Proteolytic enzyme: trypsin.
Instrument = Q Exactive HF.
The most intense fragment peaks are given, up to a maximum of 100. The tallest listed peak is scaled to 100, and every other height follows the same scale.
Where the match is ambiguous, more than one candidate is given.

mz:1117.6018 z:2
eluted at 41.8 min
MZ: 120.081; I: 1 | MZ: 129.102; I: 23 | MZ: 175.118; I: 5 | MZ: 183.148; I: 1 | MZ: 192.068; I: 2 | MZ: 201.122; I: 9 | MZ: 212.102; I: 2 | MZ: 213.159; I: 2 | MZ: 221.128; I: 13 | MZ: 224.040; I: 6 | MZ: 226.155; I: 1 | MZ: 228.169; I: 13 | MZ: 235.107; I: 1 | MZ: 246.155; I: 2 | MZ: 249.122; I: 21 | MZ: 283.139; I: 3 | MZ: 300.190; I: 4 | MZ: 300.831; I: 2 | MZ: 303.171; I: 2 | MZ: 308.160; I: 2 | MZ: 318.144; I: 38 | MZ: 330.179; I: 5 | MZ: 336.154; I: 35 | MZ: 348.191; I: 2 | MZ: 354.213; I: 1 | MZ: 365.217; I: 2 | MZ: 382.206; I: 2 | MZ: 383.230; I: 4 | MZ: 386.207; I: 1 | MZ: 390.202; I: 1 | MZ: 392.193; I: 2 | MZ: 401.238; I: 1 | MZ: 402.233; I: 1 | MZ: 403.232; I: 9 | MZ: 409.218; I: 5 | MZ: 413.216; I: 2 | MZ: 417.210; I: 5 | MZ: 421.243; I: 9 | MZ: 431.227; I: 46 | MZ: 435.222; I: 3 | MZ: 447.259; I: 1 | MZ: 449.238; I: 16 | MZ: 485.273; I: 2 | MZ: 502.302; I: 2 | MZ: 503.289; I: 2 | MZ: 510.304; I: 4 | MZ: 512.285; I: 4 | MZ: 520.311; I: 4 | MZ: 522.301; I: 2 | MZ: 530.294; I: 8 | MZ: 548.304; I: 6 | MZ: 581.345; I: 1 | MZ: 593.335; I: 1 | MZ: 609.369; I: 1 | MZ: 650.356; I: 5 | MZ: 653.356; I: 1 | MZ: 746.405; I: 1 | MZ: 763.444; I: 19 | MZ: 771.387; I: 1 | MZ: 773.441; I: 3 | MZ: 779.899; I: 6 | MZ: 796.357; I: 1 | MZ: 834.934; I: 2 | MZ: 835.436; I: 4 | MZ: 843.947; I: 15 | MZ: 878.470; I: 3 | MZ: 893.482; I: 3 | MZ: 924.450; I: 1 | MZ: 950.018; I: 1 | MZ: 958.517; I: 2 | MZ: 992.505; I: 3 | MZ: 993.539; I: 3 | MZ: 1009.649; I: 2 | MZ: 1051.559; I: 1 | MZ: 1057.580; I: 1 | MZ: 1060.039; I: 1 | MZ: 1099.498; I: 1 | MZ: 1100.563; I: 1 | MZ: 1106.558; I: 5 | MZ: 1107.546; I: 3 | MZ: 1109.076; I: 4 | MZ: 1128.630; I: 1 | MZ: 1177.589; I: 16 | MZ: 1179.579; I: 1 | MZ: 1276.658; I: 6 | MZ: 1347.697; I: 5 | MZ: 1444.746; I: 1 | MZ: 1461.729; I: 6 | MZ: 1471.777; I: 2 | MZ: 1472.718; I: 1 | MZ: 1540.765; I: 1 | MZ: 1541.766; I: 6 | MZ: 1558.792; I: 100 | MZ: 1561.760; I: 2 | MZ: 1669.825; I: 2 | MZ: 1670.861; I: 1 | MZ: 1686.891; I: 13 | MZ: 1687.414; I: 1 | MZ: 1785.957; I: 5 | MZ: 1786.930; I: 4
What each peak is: imm. F (120.081), y1 (175.118), internal SI (201.122), internal PN (212.102), internal IV (213.159), a2 (221.128), internal KP (226.155), internal VK (228.169), internal FS (235.107), y2 (246.155), b2 (249.122), internal PNA (283.139), internal SIV (300.190), a3 (308.160), b3-H2O (318.144), internal FSI-H2O (330.179), b3 (336.154), internal FSI (348.191), internal PNAV (382.206), y3-NH3 (392.193), y3 (409.218), a4 (421.243), b4-H2O (431.227), internal FSIV (447.259), b4 (449.238), a5 (520.311), y4 (522.301), b5-H2O (530.294), b5 (548.304), y5 (593.335), y6 (650.356), y7 (763.444), y15-NH3^2 (771.387), y15^2 (779.899), y16-H2O^2 (834.934), y16-NH3^2 (835.436), y16^2 (843.947), y8 (878.470), y17^2 (893.482), y18^2 (950.018), y9 (992.505), y19^2 (993.539), y10 (1106.558), p-NH3^2 (1109.076), b11 (1128.630), y11 (1177.589), y12 (1276.658), y13 (1347.697), y14 (1461.729), y15-NH3 (1541.766), y15 (1558.792), y16 (1686.891), y17 (1785.957)
Rank 1: TFSIVKPNAVANNDIGAIYAR (high, 99%)
Chemical formula: C100H160N28O30
Calculated mass: 2233.1855 Da
Error: +1.6 ppm
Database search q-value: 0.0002